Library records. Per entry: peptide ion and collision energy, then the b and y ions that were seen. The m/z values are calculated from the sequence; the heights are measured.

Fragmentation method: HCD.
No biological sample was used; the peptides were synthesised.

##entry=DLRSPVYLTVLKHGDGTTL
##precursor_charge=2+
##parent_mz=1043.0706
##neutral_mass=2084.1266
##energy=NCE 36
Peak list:
1. [132.102] 3 <y1>
2. [229.118] 14 <b2>
3. [233.150] 11 <y2>
4. [385.219] 36 <b3>
5. [472.251] 15 <b4>
6. [523.287] 7 <b9(2+)>
7. [563.267] 7 <y6>
8. [668.373] 23 <b6>
9. [700.326] 100 <y7>
10. [761.941] 5 <b13(2+)>
11. [790.451] 21 <b14(2+)>
12. [828.421] 32 <y8>
13. [831.436] 21 <b7>
14. [847.965] 26 <b15(2+)>
15. [876.476] 10 <b16(2+)>
16. [926.999] 10 <b17(2+)>
17. [929.015] 7 <y17(2+)>
18. [941.505] 19 <y9>
19. [944.520] 21 <b8>
20. [977.523] 9 <b18(2+)>
21. [985.557] 39 <y18(2+)>
22. [1040.573] 6 <y10>
23. [1045.568] 17 <b9>
24. [1141.621] 8 <y11>
25. [1144.636] 23 <b10>
26. [1254.705] 4 <y12>
27. [1257.720] 26 <b11>
28. [1385.815] 47 <b12>

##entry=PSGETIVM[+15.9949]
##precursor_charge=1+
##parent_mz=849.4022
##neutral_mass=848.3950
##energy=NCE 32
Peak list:
1. [166.053] 42 <y1>
2. [185.092] 21 <b2>
3. [242.114] 11 <b3>
4. [265.122] 64 <y2>
5. [371.156] 100 <b4>
6. [378.206] 8 <y3>
7. [472.204] 82 <b5>
8. [585.288] 82 <b6>
9. [684.356] 52 <b7>

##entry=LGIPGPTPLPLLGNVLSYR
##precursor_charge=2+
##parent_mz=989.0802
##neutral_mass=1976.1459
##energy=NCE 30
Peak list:
1. [171.113] 1 <b2>
2. [175.119] 2 <y1>
3. [425.214] 2 <y3>
4. [535.324] 1 <b6>
5. [566.330] 3 <y10(2+)>
6. [671.398] 4 <y12(2+)>
7. [770.448] 6 <y14(2+)>
8. [798.959] 2 <y15(2+)>
9. [808.431] 4 <y7>
10. [847.485] 100 <y16(2+)>
11. [904.027] 5 <y17(2+)>
12. [921.515] 2 <y8>
13. [1131.652] 19 <y10>
14. [1341.789] 19 <y12>
15. [1539.889] 3 <y14>
16. [1596.911] 2 <y15>
17. [1693.964] 2 <y16>

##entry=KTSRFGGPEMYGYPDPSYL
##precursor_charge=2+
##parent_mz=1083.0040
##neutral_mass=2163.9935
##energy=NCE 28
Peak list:
1. [295.165] 20 <y2>
2. [382.197] 5 <y3>
3. [473.283] 4 <b4>
4. [479.250] 100 <y4>
5. [546.269] 1 <b10(2+)>
6. [594.277] 4 <y5>
7. [620.352] 3 <b5>
8. [627.800] 2 <b11(2+)>
9. [656.311] 7 <b12(2+)>
10. [677.373] 4 <b6>
11. [691.330] 64 <y6>
12. [734.394] 5 <b7>
13. [737.843] 18 <b13(2+)>
14. [786.369] 4 <b14(2+)>
15. [843.883] 46 <b15(2+)>
16. [854.393] 11 <y7>
17. [892.409] 5 <b16(2+)>
18. [911.415] 8 <y8>
19. [935.925] 18 <b17(2+)>
20. [960.490] 10 <b9>
21. [1017.457] 23 <b18(2+)>
22. [1074.478] 13 <y9>
23. [1091.530] 11 <b10>
24. [1205.518] 1 <y10>
25. [1254.594] 10 <b11>
26. [1311.615] 6 <b12>
27. [1474.678] 22 <b13>
28. [1686.758] 4 <b15>

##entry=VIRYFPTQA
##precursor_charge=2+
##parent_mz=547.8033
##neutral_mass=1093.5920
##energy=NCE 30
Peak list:
1. [213.160] 4 <b2>
2. [218.114] 26 <y2>
3. [319.161] 3 <y3>
4. [340.200] 10 <b5(2+)>
5. [369.261] 10 <b3>
6. [388.726] 18 <b6(2+)>
7. [416.214] 15 <y4>
8. [439.250] 13 <b7(2+)>
9. [503.279] 4 <b8(2+)>
10. [532.324] 9 <b4>
11. [563.282] 2 <y5>
12. [679.393] 100 <b5>
13. [776.445] 3 <b6>
14. [877.493] 42 <b7>
15. [882.447] 6 <y7>
16. [1005.552] 2 <b8>

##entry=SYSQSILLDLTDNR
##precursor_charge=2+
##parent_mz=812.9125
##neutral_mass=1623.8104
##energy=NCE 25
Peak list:
1. [175.119] 3 <y1>
2. [251.103] 25 <b2>
3. [289.162] 17 <y2>
4. [338.135] 9 <b3>
5. [404.189] 14 <y3>
6. [466.193] 8 <b4>
7. [505.237] 27 <y4>
8. [553.225] 14 <b5>
9. [618.321] 25 <y5>
10. [644.349] 5 <y11(2+)>
11. [666.309] 12 <b6>
12. [687.865] 11 <y12(2+)>
13. [733.348] 68 <y6>
14. [779.393] 9 <b7>
15. [846.432] 66 <y7>
16. [892.477] 5 <b8>
17. [959.516] 100 <y8>
18. [1007.504] 3 <b9>
19. [1072.600] 24 <y9>
20. [1120.589] 2 <b10>
21. [1159.632] 34 <y10>
22. [1287.690] 5 <y11>
23. [1374.722] 10 <y12>

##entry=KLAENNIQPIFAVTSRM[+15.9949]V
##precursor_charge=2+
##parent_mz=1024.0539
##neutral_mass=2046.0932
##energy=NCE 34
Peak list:
1. [242.186] 10 <b2>
2. [265.122] 4 <y2>
3. [313.223] 20 <b3>
4. [421.223] 4 <y3>
5. [442.266] 20 <b4>
6. [556.309] 16 <b5>
7. [609.302] 26 <y5>
8. [670.352] 30 <b6>
9. [708.371] 12 <y6>
10. [779.408] 20 <y7>
11. [783.436] 40 <b7>
12. [891.997] 4 <b16(2+)>
13. [911.495] 46 <b8>
14. [926.476] 22 <y8>
15. [1008.547] 2 <b9>
16. [1039.560] 4 <y9>
17. [1136.613] 100 <y10>
18. [1264.672] 34 <y11>
19. [1268.700] 4 <b11>
20. [1377.756] 8 <y12>

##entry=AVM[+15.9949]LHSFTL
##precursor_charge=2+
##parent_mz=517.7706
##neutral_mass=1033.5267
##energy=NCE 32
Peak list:
1. [132.102] 100 <y1>
2. [171.113] 77 <b2>
3. [233.150] 93 <y2>
4. [284.649] 4 <b5(2+)>
5. [318.148] 49 <b3>
6. [328.165] 8 <b6(2+)>
7. [401.699] 3 <b7(2+)>
8. [431.232] 12 <b4>
9. [452.223] 5 <b8(2+)>
10. [482.252] 3 <y8(2+)>
11. [568.291] 53 <b5>
12. [604.309] 59 <y5>
13. [655.323] 44 <b6>
14. [717.393] 18 <y6>
15. [802.392] 36 <b7>
16. [864.428] 79 <y7>
17. [903.439] 27 <b8>
18. [963.497] 4 <y8>

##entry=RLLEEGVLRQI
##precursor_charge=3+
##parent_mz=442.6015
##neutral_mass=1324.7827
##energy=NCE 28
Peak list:
1. [132.102] 3 <y1>
2. [256.663] 3 <b4(2+)>
3. [260.160] 1 <y2>
4. [265.176] 5 <y4(2+)>
5. [270.192] 10 <b2>
6. [314.711] 2 <y5(2+)>
7. [321.184] 3 <b5(2+)>
8. [349.695] 2 <b6(2+)>
9. [383.277] 22 <b3>
10. [399.229] 6 <b7(2+)>
11. [416.262] 29 <y3>
12. [512.319] 51 <b4>
13. [529.346] 100 <y4>
14. [533.822] 8 <b9(2+)>
15. [597.851] 9 <b10(2+)>
16. [628.414] 11 <y5>
17. [641.362] 14 <b5>
18. [685.436] 25 <y6>
19. [698.383] 67 <b6>
20. [797.452] 11 <b7>
21. [814.478] 5 <y7>